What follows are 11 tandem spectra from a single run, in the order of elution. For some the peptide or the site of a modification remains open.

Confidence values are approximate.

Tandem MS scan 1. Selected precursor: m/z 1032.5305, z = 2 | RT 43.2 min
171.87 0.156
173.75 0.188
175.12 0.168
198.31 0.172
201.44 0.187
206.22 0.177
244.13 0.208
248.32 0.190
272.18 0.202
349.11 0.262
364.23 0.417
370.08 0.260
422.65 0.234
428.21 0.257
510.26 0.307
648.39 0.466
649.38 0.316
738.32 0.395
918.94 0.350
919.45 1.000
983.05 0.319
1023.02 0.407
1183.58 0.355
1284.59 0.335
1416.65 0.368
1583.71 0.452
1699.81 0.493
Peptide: LIHGQVMTSWLNYTSANK at M+1
P(correct): 0.60
Alternatives: something unlisted - 0.40
Ions assigned:
m/z 1183.58: y10
m/z 1699.81: y15
m/z 918.94: y16^2
m/z 364.23: b3
m/z 244.13: y2-NH3
m/z 1023.02: precursor-H2O^2
m/z 919.45: y16^2 iso1

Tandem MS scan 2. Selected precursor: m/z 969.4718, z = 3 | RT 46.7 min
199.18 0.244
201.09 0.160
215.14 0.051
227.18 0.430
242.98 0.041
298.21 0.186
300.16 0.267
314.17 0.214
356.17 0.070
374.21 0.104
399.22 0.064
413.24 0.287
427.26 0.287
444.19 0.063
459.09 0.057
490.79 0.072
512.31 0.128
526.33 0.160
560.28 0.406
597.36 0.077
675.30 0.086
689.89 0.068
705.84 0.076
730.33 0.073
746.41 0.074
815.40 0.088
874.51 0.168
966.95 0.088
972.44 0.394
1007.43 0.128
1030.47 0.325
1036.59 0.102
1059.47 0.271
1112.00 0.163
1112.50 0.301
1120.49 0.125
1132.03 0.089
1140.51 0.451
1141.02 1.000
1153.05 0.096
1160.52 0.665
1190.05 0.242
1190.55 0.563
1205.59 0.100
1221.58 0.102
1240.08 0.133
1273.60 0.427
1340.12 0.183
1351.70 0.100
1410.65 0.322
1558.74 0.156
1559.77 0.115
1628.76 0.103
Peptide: ILAEVVGYGATSDAFHITSPAEDGEGAAR at M+2
P(correct): 0.99
Alternatives: -
Ions assigned:
m/z 374.21: y4
m/z 560.28: y6
m/z 675.30: y7
m/z 972.44: y10
m/z 1059.47: y11
m/z 1160.52: y12
m/z 1273.60: y13
m/z 1410.65: y14
m/z 705.84: y14^2
m/z 1628.76: y16
m/z 1030.47: y21^2
m/z 1112.00: y22^2
m/z 1140.51: y23^2
m/z 1190.05: y24^2
m/z 227.18: b2
m/z 298.21: b3
m/z 427.26: b4
m/z 526.33: b5
m/z 199.18: a2
m/z 201.09: int AE
m/z 215.14: int IT
m/z 300.16: int AEV
m/z 314.17: int LAE
m/z 356.17: int AFH
m/z 413.24: int LAEV
m/z 1112.50: y22^2 iso1
m/z 1141.02: y23^2 iso1
m/z 1190.55: y24^2 iso1

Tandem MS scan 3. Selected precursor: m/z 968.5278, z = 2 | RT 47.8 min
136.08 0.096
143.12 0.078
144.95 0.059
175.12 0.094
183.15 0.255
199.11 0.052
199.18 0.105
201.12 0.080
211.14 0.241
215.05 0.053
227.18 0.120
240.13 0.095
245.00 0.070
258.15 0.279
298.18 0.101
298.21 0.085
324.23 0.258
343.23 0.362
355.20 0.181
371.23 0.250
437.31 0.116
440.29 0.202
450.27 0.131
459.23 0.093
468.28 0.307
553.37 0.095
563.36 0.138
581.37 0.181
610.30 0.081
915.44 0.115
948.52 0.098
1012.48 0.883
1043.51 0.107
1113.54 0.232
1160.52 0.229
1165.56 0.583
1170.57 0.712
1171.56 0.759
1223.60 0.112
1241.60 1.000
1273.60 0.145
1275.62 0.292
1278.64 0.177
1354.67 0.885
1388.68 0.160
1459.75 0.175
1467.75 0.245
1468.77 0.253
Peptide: LGSPIILAGTPGTFSYANR at M+1
P(correct): 0.99
Alternatives: -
Ions assigned:
m/z 175.12: y1
m/z 610.30: y5
m/z 915.44: y8
m/z 1012.48: y9
m/z 1113.54: y10
m/z 1170.57: y11
m/z 1241.60: y12
m/z 1354.67: y13
m/z 1467.75: y14
m/z 258.15: b3
m/z 355.20: b4
m/z 468.28: b5
m/z 581.37: b6
m/z 1223.60: y12-H2O
m/z 240.13: b3-H2O
m/z 450.27: b5-H2O
m/z 563.36: b6-H2O
m/z 143.12: a2
m/z 440.29: a5
m/z 183.15: int PI-CO
m/z 199.11: int TP
m/z 199.18: int II-CO
m/z 211.14: int PI
m/z 227.18: int II
m/z 298.18: int SPI
m/z 324.23: int PII
m/z 136.08: Y immonium
m/z 1468.77: y14 iso1

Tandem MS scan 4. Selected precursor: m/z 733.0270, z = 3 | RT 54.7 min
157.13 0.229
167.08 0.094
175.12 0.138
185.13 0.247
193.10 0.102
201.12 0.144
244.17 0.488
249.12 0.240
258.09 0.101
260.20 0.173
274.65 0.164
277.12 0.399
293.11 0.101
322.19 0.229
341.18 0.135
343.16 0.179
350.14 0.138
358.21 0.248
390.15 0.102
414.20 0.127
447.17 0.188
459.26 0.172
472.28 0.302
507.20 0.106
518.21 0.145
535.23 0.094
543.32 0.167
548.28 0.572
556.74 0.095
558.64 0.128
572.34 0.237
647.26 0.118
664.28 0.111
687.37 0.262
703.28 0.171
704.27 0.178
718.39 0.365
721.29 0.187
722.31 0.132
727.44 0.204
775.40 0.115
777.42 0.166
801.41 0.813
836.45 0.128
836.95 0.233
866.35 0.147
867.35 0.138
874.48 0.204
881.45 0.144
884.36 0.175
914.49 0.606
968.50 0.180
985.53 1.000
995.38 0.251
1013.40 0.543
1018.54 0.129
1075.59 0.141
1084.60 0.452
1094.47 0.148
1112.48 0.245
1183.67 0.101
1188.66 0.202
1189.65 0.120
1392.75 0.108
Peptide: QMFGAEGYEVVAINDLTNPK at M+1
P(correct): 0.99
Alternatives: -
Ions assigned:
m/z 244.17: y2
m/z 358.21: y3
m/z 459.26: y4
m/z 572.34: y5
m/z 687.37: y6
m/z 801.41: y7
m/z 914.49: y8
m/z 985.53: y9
m/z 1084.60: y10
m/z 1183.67: y11
m/z 535.23: b5
m/z 664.28: b6
m/z 721.29: b7
m/z 884.36: b8
m/z 1013.40: b9
m/z 1112.48: b10
m/z 341.18: y3-NH3
m/z 968.50: y9-NH3
m/z 390.15: b3-NH3
m/z 447.17: b4-NH3
m/z 518.21: b5-NH3
m/z 703.28: b7-H2O
m/z 704.27: b7-NH3
m/z 866.35: b8-H2O
m/z 867.35: b8-NH3
m/z 995.38: b9-H2O
m/z 1094.47: b10-H2O
m/z 157.13: int AI-CO
m/z 185.13: int AI
m/z 293.11: int YE
m/z 343.16: int IND
m/z 350.14: int EGY
m/z 414.20: int AIND

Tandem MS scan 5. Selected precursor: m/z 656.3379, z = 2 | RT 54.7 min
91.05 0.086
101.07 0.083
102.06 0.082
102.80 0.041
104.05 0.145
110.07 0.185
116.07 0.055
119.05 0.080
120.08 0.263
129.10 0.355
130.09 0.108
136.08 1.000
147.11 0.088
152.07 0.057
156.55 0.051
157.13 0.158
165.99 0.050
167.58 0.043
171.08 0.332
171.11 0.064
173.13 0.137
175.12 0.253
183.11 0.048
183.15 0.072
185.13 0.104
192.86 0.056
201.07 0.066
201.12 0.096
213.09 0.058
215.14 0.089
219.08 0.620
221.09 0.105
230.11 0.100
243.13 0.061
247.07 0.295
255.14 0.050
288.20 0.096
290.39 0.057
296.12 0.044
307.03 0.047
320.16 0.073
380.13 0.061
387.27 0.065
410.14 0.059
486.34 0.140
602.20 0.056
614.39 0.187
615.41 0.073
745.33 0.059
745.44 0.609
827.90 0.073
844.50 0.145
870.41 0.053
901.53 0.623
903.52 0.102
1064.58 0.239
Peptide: DMYGVMQVVLR at M+1
P(correct): 0.99
Alternatives: -
Ions assigned:
m/z 175.12: y1
m/z 288.20: y2
m/z 387.27: y3
m/z 486.34: y4
m/z 614.39: y5
m/z 745.44: y6
m/z 844.50: y7
m/z 901.53: y8
m/z 1064.58: y9
m/z 247.07: b2
m/z 410.14: b3
m/z 219.08: a2
m/z 221.09: int YG
m/z 320.16: int YGV
m/z 101.07: Q immonium
m/z 104.05: M immonium
m/z 136.08: Y immonium

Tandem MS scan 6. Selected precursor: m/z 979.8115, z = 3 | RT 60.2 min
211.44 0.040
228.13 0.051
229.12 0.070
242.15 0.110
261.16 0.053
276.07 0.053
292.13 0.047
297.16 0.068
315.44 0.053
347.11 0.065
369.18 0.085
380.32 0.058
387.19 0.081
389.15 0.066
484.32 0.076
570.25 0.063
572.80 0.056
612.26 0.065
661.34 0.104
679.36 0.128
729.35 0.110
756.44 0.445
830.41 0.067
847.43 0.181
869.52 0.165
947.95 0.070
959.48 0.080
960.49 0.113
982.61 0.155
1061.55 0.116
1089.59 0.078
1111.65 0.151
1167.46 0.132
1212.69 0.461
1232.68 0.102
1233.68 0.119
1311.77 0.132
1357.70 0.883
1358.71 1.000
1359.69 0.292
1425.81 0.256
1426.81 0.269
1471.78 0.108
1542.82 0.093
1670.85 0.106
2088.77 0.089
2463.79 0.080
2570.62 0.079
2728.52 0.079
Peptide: LDC(+57.02)ASDAFDTAVQALPAQTLWSYHVR at M+2
P(correct): 0.90
Alternatives: -
Ions assigned:
m/z 661.34: y5
m/z 847.43: y6
m/z 960.49: y7
m/z 1061.55: y8
m/z 1357.70: y11
m/z 679.36: y11^2
m/z 229.12: b2
m/z 389.15: b3
m/z 1167.46: b11
m/z 297.16: int PAQ
m/z 387.19: int DTAV
m/z 1358.71: y11 iso1

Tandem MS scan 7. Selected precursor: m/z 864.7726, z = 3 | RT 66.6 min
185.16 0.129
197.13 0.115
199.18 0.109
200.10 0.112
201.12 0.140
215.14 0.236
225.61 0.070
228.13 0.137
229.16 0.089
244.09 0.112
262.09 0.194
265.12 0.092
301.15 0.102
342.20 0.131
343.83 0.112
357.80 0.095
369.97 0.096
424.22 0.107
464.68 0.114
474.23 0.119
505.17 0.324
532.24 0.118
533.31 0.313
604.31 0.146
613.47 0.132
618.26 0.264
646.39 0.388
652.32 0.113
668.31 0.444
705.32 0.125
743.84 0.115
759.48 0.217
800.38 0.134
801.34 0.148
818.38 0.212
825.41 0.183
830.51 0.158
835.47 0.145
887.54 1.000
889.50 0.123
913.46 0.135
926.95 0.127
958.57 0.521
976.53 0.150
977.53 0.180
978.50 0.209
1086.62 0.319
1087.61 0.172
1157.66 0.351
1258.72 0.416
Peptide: NM(+15.99)NEITVN(+0.98)GTEITAQAGALLSSIAR at M+1
P(correct): 0.90
Alternatives: -
Ions assigned:
m/z 533.31: y5
m/z 646.39: y6
m/z 759.48: y7
m/z 830.51: y8
m/z 887.54: y9
m/z 958.57: y10
m/z 1086.62: y11
m/z 1157.66: y12
m/z 1258.72: y13
m/z 262.09: b2
m/z 505.17: b4
m/z 618.26: b5
m/z 818.38: b7
m/z 801.34: b7-NH3
m/z 197.13: int IT-H2O
m/z 200.10: int AQ
m/z 201.12: int TV
m/z 215.14: int IT
m/z 244.09: int NE
m/z 301.15: int TAQ

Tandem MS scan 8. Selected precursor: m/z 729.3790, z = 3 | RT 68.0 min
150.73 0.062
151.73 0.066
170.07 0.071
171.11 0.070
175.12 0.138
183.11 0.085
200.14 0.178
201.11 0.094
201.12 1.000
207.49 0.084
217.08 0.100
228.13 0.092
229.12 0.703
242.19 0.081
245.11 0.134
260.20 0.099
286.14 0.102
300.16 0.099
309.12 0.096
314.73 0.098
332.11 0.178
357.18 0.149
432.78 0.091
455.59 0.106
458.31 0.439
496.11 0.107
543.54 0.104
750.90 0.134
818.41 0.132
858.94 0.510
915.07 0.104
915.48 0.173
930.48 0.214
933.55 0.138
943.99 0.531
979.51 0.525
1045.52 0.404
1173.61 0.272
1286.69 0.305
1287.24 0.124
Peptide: DLAGLSEDVLKDLDEN(+0.98)GIIR
P(correct): 0.95
Alternatives: -
Ions assigned:
m/z 175.12: y1
m/z 458.31: y4
m/z 930.48: y8
m/z 1045.52: y9
m/z 1173.61: y10
m/z 1286.69: y11
m/z 750.90: y13^2
m/z 858.94: y15^2
m/z 915.48: y16^2
m/z 943.99: y17^2
m/z 979.51: y18^2
m/z 229.12: b2
m/z 300.16: b3
m/z 357.18: b4
m/z 201.12: a2
m/z 171.11: int GL
m/z 217.08: int SE
m/z 332.11: int SED

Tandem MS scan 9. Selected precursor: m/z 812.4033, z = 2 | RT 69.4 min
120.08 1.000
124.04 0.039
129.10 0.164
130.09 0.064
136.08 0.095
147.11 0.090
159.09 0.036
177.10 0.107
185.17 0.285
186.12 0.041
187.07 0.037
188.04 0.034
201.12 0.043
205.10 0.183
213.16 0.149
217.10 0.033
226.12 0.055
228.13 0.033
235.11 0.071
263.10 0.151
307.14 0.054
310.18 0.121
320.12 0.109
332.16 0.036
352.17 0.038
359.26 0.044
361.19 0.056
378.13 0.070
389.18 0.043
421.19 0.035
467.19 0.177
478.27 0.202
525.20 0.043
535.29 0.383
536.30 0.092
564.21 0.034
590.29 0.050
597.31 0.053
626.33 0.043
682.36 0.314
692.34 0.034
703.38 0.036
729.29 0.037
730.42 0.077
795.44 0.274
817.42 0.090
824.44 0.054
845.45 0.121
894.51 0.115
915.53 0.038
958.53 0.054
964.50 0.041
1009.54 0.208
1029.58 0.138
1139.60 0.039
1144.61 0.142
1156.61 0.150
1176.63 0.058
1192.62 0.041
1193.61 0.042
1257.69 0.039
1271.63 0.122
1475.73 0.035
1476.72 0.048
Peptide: FGFDFDVLFGPAYK at M+1
P(correct): 0.99
Alternatives: -
Ions assigned:
m/z 147.11: y1
m/z 310.18: y2
m/z 478.27: y4
m/z 535.29: y5
m/z 682.36: y6
m/z 795.44: y7
m/z 894.51: y8
m/z 1009.54: y9
m/z 1156.61: y10
m/z 1271.63: y11
m/z 1475.73: y13
m/z 205.10: b2
m/z 352.17: b3
m/z 467.19: b4
m/z 729.29: b6
m/z 129.10: y1-H2O
m/z 130.09: y1-NH3
m/z 177.10: a2
m/z 185.17: int VL-CO
m/z 213.16: int VL
m/z 226.12: int GPA
m/z 235.11: int AY
m/z 263.10: int FD
m/z 320.12: int GFD
m/z 332.16: int PAY
m/z 378.13: int DFD
m/z 389.18: int GPAY
m/z 525.20: int FDFD
m/z 120.08: F immonium
m/z 136.08: Y immonium

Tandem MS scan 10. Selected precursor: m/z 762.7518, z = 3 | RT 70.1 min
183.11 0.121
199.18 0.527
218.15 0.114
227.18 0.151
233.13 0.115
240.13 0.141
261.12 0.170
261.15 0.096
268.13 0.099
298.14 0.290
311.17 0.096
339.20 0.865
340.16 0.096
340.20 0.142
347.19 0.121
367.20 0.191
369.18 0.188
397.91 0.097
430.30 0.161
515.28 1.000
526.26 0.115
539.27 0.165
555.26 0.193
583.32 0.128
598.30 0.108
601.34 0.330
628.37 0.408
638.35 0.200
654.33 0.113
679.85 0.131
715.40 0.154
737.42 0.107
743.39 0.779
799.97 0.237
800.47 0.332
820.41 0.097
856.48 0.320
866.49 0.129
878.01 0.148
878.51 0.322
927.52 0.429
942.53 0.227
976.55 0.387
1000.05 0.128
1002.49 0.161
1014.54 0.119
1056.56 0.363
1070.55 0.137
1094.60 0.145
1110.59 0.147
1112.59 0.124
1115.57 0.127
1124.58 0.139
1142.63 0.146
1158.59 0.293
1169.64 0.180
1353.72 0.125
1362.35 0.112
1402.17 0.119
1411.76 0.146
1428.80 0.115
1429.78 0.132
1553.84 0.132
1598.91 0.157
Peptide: VGMGAESIKELLEAIDLPAEAK at M+2
P(correct): 0.90
Alternatives: -
Ions assigned:
m/z 218.15: y2
m/z 347.19: y3
m/z 515.28: y5
m/z 628.37: y6
m/z 743.39: y7
m/z 856.48: y8
m/z 927.52: y9
m/z 1056.56: y10
m/z 1169.64: y11
m/z 1411.76: y13
m/z 1002.49: b10
m/z 1115.57: b11
m/z 820.41: b16-NH3^2
m/z 298.14: int PAE
m/z 369.18: int PAEA

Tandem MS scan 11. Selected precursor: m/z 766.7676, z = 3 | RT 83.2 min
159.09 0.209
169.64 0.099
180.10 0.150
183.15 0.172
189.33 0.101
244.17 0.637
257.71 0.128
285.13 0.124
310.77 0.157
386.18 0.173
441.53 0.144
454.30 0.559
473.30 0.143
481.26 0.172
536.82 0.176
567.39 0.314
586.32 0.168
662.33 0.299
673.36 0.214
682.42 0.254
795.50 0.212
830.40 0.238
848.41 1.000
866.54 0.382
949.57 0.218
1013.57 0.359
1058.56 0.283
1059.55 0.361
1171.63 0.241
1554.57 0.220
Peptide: FHTIYWPIILM(+15.99)ALDLPLPK at M+1
P(correct): 0.99
Alternatives: -
Ions assigned:
m/z 244.17: y2
m/z 454.30: y4
m/z 567.39: y5
m/z 682.42: y6
m/z 795.50: y7
m/z 866.54: y8
m/z 1013.57: y9
m/z 285.13: b2
m/z 386.18: b3
m/z 662.33: b5
m/z 848.41: b6
m/z 1058.56: b8
m/z 1171.63: b9
m/z 586.32: b9^2
m/z 949.57: y9-CH4SO
m/z 481.26: b4-H2O
m/z 830.40: b6-H2O
m/z 159.09: W immonium
m/z 1059.55: b8 iso1

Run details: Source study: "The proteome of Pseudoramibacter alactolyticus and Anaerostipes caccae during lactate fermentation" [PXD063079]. Species listed for the study: Anaerostipes caccae and Pseudoramibacter alactolyticus. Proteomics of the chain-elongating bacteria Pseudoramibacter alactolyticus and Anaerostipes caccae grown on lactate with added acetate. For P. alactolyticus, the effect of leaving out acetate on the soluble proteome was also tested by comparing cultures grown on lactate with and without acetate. Experimental condition: material: cells; time: mid-exponential phase. Proteolysis was carried out with trypsin. The mass spectrometer used was Q Exactive, with HCD as the fragmentation method.